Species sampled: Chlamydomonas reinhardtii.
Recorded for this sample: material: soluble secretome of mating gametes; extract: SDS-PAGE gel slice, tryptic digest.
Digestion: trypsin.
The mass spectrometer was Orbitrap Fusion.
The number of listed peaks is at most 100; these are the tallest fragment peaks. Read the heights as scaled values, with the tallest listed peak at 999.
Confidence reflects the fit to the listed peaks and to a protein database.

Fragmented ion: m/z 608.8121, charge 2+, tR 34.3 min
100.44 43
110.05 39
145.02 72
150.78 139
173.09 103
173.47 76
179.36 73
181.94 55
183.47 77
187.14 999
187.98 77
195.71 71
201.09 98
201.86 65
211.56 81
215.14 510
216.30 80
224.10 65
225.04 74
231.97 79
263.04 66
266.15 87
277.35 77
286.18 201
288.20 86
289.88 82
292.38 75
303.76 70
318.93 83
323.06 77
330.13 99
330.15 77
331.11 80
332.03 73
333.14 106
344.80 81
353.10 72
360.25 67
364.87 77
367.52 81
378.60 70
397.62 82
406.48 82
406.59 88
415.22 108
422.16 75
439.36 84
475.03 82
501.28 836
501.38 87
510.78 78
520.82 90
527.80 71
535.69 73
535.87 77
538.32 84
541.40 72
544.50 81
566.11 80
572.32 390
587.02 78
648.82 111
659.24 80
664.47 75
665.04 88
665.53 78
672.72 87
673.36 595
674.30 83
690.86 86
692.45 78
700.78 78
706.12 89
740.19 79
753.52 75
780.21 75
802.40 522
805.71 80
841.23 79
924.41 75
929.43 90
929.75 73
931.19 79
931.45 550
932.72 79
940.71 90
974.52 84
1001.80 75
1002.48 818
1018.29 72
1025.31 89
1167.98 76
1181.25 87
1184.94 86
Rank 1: TLAEETAPGTAR [99%]
Mods: none; Calculated monoisotopic mass: 1215.6095 Da; Error: +0.1 ppm; Intensity explained: 48%; Species: Chlamydomonas reinhardtii; Measured neutral mass: 1215.610 Da; Order not fixed by the main ion series: T1-L2, P8-R12
Assigned peaks: 173.09 [int. TA], 187.14 [a2], 201.09 [int. AE], 215.14 [b2], 286.18 [b3], 330.13 [int. AEE], 415.22 [b4], 501.28 [y5], 572.32 [y6], 673.36 [y7], 802.40 [y8], 931.45 [y9], 1002.48 [y10]